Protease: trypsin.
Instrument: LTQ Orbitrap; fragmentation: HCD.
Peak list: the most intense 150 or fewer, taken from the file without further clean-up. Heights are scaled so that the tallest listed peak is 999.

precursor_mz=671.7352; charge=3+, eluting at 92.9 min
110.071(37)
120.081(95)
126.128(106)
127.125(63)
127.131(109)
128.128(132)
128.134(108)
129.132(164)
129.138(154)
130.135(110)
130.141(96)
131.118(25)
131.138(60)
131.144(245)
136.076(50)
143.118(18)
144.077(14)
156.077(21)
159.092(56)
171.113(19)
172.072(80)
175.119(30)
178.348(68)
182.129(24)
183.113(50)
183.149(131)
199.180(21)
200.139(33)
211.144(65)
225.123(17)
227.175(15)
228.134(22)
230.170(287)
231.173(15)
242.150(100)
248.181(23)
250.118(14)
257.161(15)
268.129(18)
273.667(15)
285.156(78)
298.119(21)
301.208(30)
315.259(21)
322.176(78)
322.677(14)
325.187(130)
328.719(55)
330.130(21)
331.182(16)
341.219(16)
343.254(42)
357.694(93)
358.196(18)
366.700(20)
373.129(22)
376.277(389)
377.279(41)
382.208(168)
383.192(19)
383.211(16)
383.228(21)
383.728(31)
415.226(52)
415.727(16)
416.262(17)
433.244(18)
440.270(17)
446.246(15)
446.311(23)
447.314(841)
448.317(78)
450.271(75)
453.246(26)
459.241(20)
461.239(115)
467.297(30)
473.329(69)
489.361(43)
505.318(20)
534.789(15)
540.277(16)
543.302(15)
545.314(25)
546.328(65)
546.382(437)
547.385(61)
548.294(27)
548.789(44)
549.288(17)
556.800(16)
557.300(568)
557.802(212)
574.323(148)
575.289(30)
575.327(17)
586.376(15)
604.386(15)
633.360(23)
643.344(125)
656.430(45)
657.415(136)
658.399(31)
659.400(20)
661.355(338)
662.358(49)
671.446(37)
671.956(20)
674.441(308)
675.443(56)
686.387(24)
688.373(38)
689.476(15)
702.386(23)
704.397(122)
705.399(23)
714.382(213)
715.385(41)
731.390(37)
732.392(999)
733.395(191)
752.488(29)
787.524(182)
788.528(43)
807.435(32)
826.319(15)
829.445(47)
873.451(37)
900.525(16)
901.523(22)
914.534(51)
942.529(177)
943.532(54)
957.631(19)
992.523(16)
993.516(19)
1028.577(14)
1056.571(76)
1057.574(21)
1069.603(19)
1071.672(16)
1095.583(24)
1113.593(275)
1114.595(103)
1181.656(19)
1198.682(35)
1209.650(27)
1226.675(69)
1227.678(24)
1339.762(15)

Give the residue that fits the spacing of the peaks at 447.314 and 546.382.
A residue mass of 99.068, that of valine (V), matches the observed gap of 99.068.

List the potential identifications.
(tmt)-AC(cam)ISAPINGLLQVAK(tmt) [99%]

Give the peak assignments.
[(126.128, "tag reporter"), (127.125, "tag reporter"), (127.131, "tag reporter"), (128.128, "tag reporter"), (128.134, "tag reporter"), (129.132, "tag reporter"), (129.138, "tag reporter"), (130.135, "tag reporter"), (130.141, "tag reporter"), (131.138, "tag reporter"), (131.144, "tag reporter"), (143.118, "int(GL-CO)"), (144.077, "int(NG-CO)"), (171.113, "int(GL)"), (172.072, "int(NG)"), (183.149, "int(PI-CO)"), (199.180, "int(LL-CO)"), (200.139, "int(IN-CO)"), (211.144, "int(PI)"), (227.175, "int(LL)"), (228.134, "int(IN)"), (230.170, "intact tag"), (231.173, "intact tag 13C"), (242.150, "int(LQ)"), (285.156, "int(ING)"), (301.208, "b1"), (325.187, "int(PIN)"), (341.219, "int(LQV)"), (376.277, "y1"), (377.279, "y1 13C"), (382.208, "int(PING)"), (383.211, "int(PING) 13C"), (433.244, "a2"), (447.314, "y2"), (448.317, "y2 13C"), (461.239, "b2"), (546.328, "a3"), (546.382, "y3"), (547.385, "y3 13C"), (574.323, "b3"), (575.327, "b3 13C"), (633.360, "a4"), (643.344, "b4-H2O"), (656.430, "y4-H2O"), (657.415, "y4-NH3"), (661.355, "b4"), (662.358, "b4 13C"), (674.441, "y4"), (675.443, "y4 13C"), (704.397, "a5"), (705.399, "a5 13C"), (714.382, "b5-H2O"), (715.385, "b5-H2O 13C"), (732.392, "b5"), (733.395, "b5 13C"), (787.524, "y5"), (788.528, "y5 13C"), (829.445, "b6"), (914.534, "a7"), (942.529, "b7"), (943.532, "b7 13C"), (957.631, "y7"), (1028.577, "a8"), (1056.571, "b8"), (1057.574, "b8 13C"), (1071.672, "y8"), (1095.583, "b9-H2O"), (1113.593, "b9"), (1114.595, "b9 13C"), (1198.682, "a10"), (1209.650, "b10-NH3"), (1226.675, "b10"), (1227.678, "b10 13C"), (1339.762, "b11")]

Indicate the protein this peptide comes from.
Adhesion G protein-coupled receptor F5 (Adgrf5, G5E8Q8, Mus musculus), residues 718 to 732.

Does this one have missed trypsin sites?
None.